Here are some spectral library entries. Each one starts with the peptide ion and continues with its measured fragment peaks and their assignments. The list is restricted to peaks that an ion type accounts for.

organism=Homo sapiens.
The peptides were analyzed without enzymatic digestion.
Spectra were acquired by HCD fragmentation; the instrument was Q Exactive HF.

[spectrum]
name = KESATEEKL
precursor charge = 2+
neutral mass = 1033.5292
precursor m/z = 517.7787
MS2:
(74.06 4) (imm. T)
(84.05 3) (imm. E-18)
(84.08 100) (imm. K-17)
(86.10 8) (imm. L/I)
(101.11 6) (a1)
(102.06 5) (imm. E)
(132.10 5) (y1)
(240.14 23) (b2-18)
(241.12 3) (b2-17)
(258.15 7) (b2)
(260.20 12) (y2)
(360.14 3) (int. TEE)
(371.23 3) (y3-18)
(389.24 4) (y3)
(499.25 2) (b5-18)
(500.28 3) (y4-18)
(508.77 2) (parent-18^2)
(509.27 7) (parent-17^2)
(628.30 2) (b6-18)
(646.31 4) (b6)
(757.34 3) (b7-18)
(775.35 8) (b7)
(777.41 7) (y7)
(888.44 2) (y8-18)
(906.45 6) (y8)
Confidence: 0.99

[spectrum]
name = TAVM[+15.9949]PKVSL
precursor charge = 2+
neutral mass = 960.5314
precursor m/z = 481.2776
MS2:
(70.07 28) (imm. P)
(72.08 75) (imm. V)
(74.06 16) (a1)
(84.08 17) (imm. K-17)
(86.10 100) (imm. L/I)
(132.10 68) (y1)
(143.12 39) (int. AV-28)
(145.10 76) (a2)
(155.08 4) (b2-18)
(171.11 26) (int. AV)
(173.09 83) (b2)
(187.11 5) (int. VS)
(201.13 10) (y2-18)
(215.14 3) (y4-17^2)
(219.14 66) (y2)
(226.16 38) (int. PK)
(247.11 20) (int. VM[+15.9949])
(254.15 5) (b3-18)
(272.16 21) (b3)
(318.15 3) (int. AVM[+15.9949])
(325.23 20) (int. PKV)
(345.70 7) (y6^2)
(363.23 5) (y7-64^2)
(373.19 5) (int. M[+15.9949]PK)
(395.23 9) (y7^2)
(412.26 6) (int. PKVS)
(419.20 5) (b4)
(446.30 7) (y4)
(449.28 4) (parent-64^2)
(472.26 10) (int. VM[+15.9949]PK)
(525.34 3) (y5-18)
(543.35 60) (y5)
(626.39 5) (y6-64)
(690.39 19) (y6)
(789.46 7) (y7)
Confidence: 0.99

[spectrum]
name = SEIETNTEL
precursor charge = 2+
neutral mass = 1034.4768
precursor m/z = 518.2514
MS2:
(74.06 13) (imm. T)
(84.05 22) (imm. E-18)
(86.10 100) (imm. L/I)
(87.06 6) (imm. N)
(102.06 49) (imm. E)
(132.10 62) (y1)
(189.09 37) (a2)
(199.07 5) (b2-18)
(217.08 51) (b2)
(243.14 33) (y2-18)
(261.15 2) (y2)
(299.14 7) (int. TNT-18)
(312.16 2) (b3-18)
(317.15 6) (int. TNT)
(327.13 5) (int. ETN-18)
(330.17 10) (b3)
(344.18 5) (y3-18)
(345.14 3) (int. ETN)
(441.20 2) (b4-18)
(446.19 2) (int. ETNT)
(458.23 3) (y4-18)
(459.21 6) (b4)
(542.25 4) (b5-18)
(559.28 2) (y5-18)
(560.26 4) (b5)
(757.34 5) (b7-18)
Confidence: 0.99

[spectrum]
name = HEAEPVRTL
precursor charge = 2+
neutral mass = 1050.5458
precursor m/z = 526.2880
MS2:
(74.06 3) (imm. T)
(84.05 4) (imm. E-18)
(86.10 10) (imm. L/I)
(102.06 3) (imm. E)
(110.07 100) (imm. H)
(112.09 1) (imm. R-17)
(132.10 4) (y1)
(173.09 1) (int. EA-28)
(201.09 2) (int. EA)
(233.15 2) (y2)
(239.12 23) (a2)
(249.10 14) (b2-18)
(267.11 44) (b2)
(293.19 1) (y5^2)
(320.14 9) (b3-18)
(338.15 5) (b3)
(372.23 2) (y3-17)
(389.25 1) (y3)
(410.21 3) (b7^2)
(439.20 2) (a4)
(451.73 1) (b8-18^2)
(467.19 7) (b4)
(517.28 3) (parent-18^2)
(568.35 2) (y5-17)
(585.38 22) (y5)
(663.31 1) (b6)
(714.42 7) (y6)
(785.46 42) (y7)
(896.49 2) (y8-18)
(914.50 25) (y8)
Confidence: 0.99

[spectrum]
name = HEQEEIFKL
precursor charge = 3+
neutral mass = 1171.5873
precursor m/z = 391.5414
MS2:
(84.05 67) (imm. E-18)
(84.08 25) (imm. K-17)
(86.10 100) (imm. L/I)
(101.07 2) (imm. Q)
(102.06 94) (imm. E)
(110.07 37) (imm. H)
(120.08 34) (imm. F)
(132.10 9) (y1)
(239.12 5) (a2)
(243.17 7) (y2-17)
(249.10 10) (b2-18)
(260.15 6) (y6^3)
(260.20 51) (y2)
(260.68 4) (y4^2)
(267.11 48) (b2)
(377.16 43) (b3-18)
(378.14 4) (b3-17)
(389.26 3) (y3-18)
(395.17 24) (b3)
(407.27 37) (y3)
(496.22 7) (a4)
(506.20 4) (b4-18)
(507.19 6) (b4-17)
(520.35 12) (y4)
(524.21 38) (b4)
(625.26 2) (a5)
(631.39 4) (y5-18)
(635.25 3) (b5-18)
(636.23 4) (b5-17)
(649.40 2) (y5)
(653.26 18) (b5)
Confidence: 0.99